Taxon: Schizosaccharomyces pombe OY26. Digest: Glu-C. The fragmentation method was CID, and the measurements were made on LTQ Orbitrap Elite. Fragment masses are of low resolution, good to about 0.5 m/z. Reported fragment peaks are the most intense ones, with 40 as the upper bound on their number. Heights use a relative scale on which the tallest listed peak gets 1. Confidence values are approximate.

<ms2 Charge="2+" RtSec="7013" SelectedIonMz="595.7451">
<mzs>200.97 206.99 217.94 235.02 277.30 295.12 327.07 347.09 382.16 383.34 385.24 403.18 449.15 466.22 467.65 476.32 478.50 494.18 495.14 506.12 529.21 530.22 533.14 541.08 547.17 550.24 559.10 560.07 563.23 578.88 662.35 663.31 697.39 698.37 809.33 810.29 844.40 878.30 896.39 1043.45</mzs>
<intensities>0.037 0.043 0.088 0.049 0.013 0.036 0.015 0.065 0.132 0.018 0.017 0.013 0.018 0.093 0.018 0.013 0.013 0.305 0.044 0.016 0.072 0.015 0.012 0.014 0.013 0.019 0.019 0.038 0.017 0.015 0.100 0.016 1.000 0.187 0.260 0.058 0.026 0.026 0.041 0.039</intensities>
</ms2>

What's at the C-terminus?
It is glutamate (E).

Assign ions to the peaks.
200.97	b(2)-NH3
217.94	b(2)
295.12	y(2)
347.09	b(3)
382.16	y(3)
383.34	y(3) M+1
466.22	a(4)
494.18	b(4)
495.14	b(4) M+1
529.21	y(4)
530.22	y(4) M+1
662.35	b(6)
663.31	b(6) M+1
697.39	y(6)
698.37	y(6) M+1
809.33	b(7)
810.29	b(7) M+1
844.40	y(7)
878.30	b(8)-H2O
896.39	b(8)
1043.45	b(9)

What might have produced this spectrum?
GC[Carbamidomethyl]EFPAFSFE
Reliability: confident

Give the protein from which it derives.
Mannan polymerase II complex anp1 subunit (anp1, O74745), residues 333 to 342.

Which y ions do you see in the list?
y2, y3, y4, y6 and y7.

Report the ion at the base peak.
At m/z 697.39: y(6), corresponding to the last 6 residues (PAFSFE), charge 1+.